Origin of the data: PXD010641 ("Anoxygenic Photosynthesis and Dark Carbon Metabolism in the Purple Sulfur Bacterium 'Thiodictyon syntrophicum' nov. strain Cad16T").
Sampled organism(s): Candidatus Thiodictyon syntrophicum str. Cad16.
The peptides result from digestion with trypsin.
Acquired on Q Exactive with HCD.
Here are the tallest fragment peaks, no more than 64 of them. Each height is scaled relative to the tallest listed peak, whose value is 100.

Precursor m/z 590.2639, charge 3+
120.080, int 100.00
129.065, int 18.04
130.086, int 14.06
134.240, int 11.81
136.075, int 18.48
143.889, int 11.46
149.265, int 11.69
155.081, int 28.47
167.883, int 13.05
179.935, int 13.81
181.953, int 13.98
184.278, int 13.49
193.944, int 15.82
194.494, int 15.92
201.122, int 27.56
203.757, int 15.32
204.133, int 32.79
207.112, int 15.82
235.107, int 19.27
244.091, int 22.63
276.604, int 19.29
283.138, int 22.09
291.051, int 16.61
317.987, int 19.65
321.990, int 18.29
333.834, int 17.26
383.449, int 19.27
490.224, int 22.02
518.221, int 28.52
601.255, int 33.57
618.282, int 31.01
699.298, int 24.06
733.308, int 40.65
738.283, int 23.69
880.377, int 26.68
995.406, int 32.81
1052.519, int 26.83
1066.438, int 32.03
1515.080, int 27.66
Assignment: GAATAPSFADFDQNGDGK
Reliability: 99%
PTMs: none
Chemical formula: C75H109N21O29
Calculated mass: 1767.7700 Da
Mass error: -0.1 ppm
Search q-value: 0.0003
Protein match: EF-hand domain-containing protein (THSYN_14350, A0A2K8U8W4)
Order taken from the database: G1-A2, A3-A5, P6-F8, N14-D16, G17-K18
Identified fragments:
120.080,imm(F)
129.065,b2
130.086,y1-NH3
204.133,y2
207.112,internal-SF-CO
235.107,internal-SF
244.091,internal-DQ
283.138,b4-H2O
490.224,y5
518.221,internal-PSFAD
601.255,y6-NH3
618.282,y6
699.298,y13 2+
733.308,y7
880.377,y8
995.406,y9
1066.438,y10